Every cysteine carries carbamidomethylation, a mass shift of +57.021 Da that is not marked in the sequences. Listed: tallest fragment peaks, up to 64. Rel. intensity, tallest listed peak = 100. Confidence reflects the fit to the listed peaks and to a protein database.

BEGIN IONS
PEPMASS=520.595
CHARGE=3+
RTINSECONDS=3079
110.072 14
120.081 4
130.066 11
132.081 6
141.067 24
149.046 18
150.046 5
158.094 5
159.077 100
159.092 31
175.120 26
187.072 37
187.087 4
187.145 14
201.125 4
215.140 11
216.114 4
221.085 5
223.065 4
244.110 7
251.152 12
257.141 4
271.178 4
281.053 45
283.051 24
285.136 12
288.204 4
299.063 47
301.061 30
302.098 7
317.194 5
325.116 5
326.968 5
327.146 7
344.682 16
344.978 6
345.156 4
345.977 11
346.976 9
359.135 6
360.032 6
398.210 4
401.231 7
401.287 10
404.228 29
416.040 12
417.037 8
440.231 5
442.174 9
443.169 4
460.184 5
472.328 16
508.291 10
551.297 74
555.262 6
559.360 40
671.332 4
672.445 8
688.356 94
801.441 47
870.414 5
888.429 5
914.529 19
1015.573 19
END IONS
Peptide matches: {"DAN[Deamidated]GWTLLHFSAAR": "confident"}
PTMs: deamidation on N3; Calculated mass: 1558.7528 Da; Source protein: Ankyrin repeat and SOCS box protein 7 (ASB7, Q9H672); Residues: 44-57
Ion assignments: 110.072 [Imm-H]; 120.081 [Imm-F]; 158.094 [y_1-NH3]; 159.077 [a_2]; 159.092 [Imm-W]; 175.120 [y_1]; 187.072 [b_2]; 187.145 [TL-CO internal]; 215.140 [TL internal]; 216.114 [GW-CO internal]; 244.110 [GW internal]; 251.152 [LH internal]; 257.141 [HF-CO internal]; 285.136 [HF internal]; 302.098 [b_3]; 317.194 [y_3]; 327.146 [GWT-H2O internal]; 344.682 [y_6^2+]; 345.156 [GWT internal]; 359.135 [N[Deamidated]GW internal]; 404.228 [y_4]; 460.184 [N[Deamidated]GWT internal]; 508.291 [y_9^2+]; 551.297 [y_5]; 671.332 [y_6-NH3]; 688.356 [y_6]; 801.441 [y_7]; 914.529 [y_8]; 1015.573 [y_9]

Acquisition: The sample was taken from Homo sapiens. Peptides were produced with trypsin as the protease. Ions fragmented via HCD.